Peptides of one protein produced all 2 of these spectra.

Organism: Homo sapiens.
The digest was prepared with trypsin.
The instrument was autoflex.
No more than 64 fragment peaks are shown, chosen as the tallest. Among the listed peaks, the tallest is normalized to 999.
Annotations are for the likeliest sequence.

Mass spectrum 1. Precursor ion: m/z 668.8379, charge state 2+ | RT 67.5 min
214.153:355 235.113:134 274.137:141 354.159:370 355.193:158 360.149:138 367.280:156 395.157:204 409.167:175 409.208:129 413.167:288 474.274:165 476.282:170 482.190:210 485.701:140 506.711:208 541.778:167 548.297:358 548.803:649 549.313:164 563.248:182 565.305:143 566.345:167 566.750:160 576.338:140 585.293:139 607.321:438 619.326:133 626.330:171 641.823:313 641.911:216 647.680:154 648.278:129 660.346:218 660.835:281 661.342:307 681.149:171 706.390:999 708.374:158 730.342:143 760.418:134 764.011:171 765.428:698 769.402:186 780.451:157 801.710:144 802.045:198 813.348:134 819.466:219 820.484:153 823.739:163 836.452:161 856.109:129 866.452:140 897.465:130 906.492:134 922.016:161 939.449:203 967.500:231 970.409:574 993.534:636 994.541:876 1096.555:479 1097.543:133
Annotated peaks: 476.282: y4, 607.321: y5, 706.390: y6, 819.466: y7, 906.492: y8, 993.534: y9, 413.167: b4-H2O
Suggested sequence: EDVSSIVMSTLR
Probability: 0.99

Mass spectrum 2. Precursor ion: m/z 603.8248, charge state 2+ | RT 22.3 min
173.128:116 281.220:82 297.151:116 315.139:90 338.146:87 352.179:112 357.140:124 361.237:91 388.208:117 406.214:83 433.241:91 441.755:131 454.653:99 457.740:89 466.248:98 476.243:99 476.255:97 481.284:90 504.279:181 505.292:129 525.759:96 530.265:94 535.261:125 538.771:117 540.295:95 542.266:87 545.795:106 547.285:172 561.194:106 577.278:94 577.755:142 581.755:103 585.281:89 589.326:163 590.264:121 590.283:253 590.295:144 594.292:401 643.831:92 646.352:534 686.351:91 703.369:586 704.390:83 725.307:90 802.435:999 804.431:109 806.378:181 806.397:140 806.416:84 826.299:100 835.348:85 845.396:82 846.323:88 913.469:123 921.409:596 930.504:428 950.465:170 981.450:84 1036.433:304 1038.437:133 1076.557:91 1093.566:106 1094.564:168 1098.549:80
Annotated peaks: 590.295: y5, 703.369: y6, 802.435: y7, 930.504: y8, 1093.566: y9, 547.285: y9++, 504.279: b4, 686.351: y6-NH3, 913.469: y8-NH3, 1076.557: y9-NH3, 538.771: y9-NH3++
Suggested sequence: LYQVLDDGKR
Probability: 0.99

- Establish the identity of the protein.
  Nesprin-1 (SYNE1, Q8NF91).